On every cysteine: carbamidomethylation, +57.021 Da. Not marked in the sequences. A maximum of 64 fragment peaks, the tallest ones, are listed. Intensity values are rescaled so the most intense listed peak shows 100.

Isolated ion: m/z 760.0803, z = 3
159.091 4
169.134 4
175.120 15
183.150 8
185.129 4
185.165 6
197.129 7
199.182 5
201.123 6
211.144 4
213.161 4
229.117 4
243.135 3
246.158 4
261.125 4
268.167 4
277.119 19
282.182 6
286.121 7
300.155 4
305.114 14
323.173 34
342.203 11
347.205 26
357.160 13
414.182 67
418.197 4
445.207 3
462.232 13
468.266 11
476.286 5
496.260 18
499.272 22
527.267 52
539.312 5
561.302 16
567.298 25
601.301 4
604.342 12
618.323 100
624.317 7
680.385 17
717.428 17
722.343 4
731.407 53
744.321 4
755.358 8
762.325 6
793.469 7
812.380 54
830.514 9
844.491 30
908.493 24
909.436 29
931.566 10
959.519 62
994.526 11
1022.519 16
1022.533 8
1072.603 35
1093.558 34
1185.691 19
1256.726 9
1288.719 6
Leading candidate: [Delta:H(2)C(2)]-LGCGLPMGPLALLDLIGVDTAR [90%]
Modified residues: an acetaldehyde adduct on the N-terminus; Theoretical neutral mass: 2277.2225 Da; Error: -1.5 ppm; Explained intensity: 77%; Backbone bonds with an ion: 20 of 21; From protein: 3-hydroxybutyryl-CoA dehydrogenase (mmgB1, A0ABY3YV66); Location: 249-270
Labelled peaks: 169.134 -> a2, 175.120 -> y1, 183.150 -> LP-CO internal, 185.129 -> LA internal, 197.129 -> b2, 201.123 -> LD-CO internal, 211.144 -> LP internal, 229.117 -> LD internal, 246.158 -> y2, 268.167 -> GLP internal, 282.182 -> PLA internal, 286.121 -> PMG internal, 342.203 -> LLD internal, 347.205 -> y3, 357.160 -> b3, 414.182 -> b4, 445.207 -> y4-NH3, 462.232 -> y4, 496.260 -> PMGPL internal, 499.272 -> a5, 527.267 -> b5, 561.302 -> y5, 567.298 -> PMGPLA internal, 601.301 -> y6-NH3, 618.323 -> y6, 624.317 -> b6, 731.407 -> y7, 755.358 -> b7, 812.380 -> b8, 844.491 -> y8, 909.436 -> b9, 959.519 -> y9, 994.526 -> a10, 1022.519 -> b10, 1072.603 -> y10, 1093.558 -> b11, 1185.691 -> y11, 1256.726 -> y12

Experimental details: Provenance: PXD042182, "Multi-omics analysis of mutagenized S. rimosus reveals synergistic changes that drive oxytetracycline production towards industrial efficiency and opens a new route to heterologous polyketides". Organism(s): Streptomyces rimosus subsp. rimosus. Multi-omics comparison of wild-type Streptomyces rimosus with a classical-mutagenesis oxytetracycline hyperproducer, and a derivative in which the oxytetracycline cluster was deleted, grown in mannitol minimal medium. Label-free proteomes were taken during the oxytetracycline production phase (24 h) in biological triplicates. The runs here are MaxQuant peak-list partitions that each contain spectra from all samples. Recorded for this sample: material: cells. Cleavage enzyme: trypsin. Instrument = Q Exactive HF. Where isotope peaks gave a fragment's charge, it was converted to its singly charged m/z.